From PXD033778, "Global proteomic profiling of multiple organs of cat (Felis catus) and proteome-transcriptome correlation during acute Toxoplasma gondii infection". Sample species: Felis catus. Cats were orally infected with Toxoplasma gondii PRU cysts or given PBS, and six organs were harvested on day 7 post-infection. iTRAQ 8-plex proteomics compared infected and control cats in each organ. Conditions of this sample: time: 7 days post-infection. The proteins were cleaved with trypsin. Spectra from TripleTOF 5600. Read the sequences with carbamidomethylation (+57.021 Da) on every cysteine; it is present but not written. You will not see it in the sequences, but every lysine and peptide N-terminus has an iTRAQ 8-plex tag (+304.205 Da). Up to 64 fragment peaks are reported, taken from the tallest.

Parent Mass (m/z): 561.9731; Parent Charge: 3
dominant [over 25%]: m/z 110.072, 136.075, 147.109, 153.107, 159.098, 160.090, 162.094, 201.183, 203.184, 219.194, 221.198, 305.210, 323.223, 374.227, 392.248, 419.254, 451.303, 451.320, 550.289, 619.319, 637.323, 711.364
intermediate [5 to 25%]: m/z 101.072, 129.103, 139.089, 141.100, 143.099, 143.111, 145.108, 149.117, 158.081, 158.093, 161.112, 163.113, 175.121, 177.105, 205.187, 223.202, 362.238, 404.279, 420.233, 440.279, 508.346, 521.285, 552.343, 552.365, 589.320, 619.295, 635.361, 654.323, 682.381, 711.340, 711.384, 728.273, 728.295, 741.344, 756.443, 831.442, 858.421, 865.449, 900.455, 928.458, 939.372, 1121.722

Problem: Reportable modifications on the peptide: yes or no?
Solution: No.

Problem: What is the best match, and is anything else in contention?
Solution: NMSYQGFTK (almost certain, 99%)

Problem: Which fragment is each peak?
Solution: {"101.072": "imm(Q)", "136.075": "imm(Y)", "305.210": "whole tag", "419.254": "b1", "451.320": "y1", "550.289": "b2", "552.365": "y2", "619.319": "b3-H2O", "637.323": "b3", "756.443": "y4", "900.455": "a5", "928.458": "b5"}

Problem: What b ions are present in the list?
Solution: b1, b2, b3 and b5.

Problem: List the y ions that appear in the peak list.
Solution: y1, y2 and y4.

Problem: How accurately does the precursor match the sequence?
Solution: Calculated m/z: 561.9710; error: +3.7 ppm.

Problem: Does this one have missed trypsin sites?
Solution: Missed cleavages: none.